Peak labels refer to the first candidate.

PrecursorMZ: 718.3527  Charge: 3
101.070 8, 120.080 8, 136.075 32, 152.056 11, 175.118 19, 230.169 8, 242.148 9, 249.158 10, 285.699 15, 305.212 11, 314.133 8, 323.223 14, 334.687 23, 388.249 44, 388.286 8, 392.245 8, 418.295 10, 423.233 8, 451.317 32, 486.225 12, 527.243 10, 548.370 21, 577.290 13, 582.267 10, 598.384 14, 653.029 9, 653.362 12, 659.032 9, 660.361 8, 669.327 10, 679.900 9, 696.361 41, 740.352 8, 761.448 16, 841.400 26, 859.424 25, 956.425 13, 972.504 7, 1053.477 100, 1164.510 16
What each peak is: [(175.118, "y1 +R"), (577.290, "y5"), (740.352, "y6 +Y"), (841.400, "y7 +T"), (956.425, "y8 +D"), (1053.477, "y9 +P"), (527.243, "y9++"), (486.225, "b1 +(tmtpro)-T(ph)"), (696.361, "b3 +PI"), (859.424, "b4 +Y"), (972.504, "b5 +L"), (1164.510, "y10-NH3"), (582.267, "y10-H2O++"), (598.384, "b3-H3PO4"), (761.448, "b4-H3PO4"), (242.148, "int(LQ)"), (314.133, "int(PDT)"), (101.070, "Q immonium"), (136.075, "Y immonium"), (305.212, "tag ion")]
Shortlist: {"(tmtpro)-T(ph)PIYLQPDTYSSLDR": "almost certain"}
Mods: a TMTpro tag on the N-terminus and phosphorylation on T1
Monoisotopic mass: 2152.0414 Da
Mass error: -2.4 ppm
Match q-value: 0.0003
Measured neutral mass: 2152.036 Da

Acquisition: Conditions of this sample: fraction: 1. Protein cleavage by trypsin. The spectra were recorded with HCD fragmentation.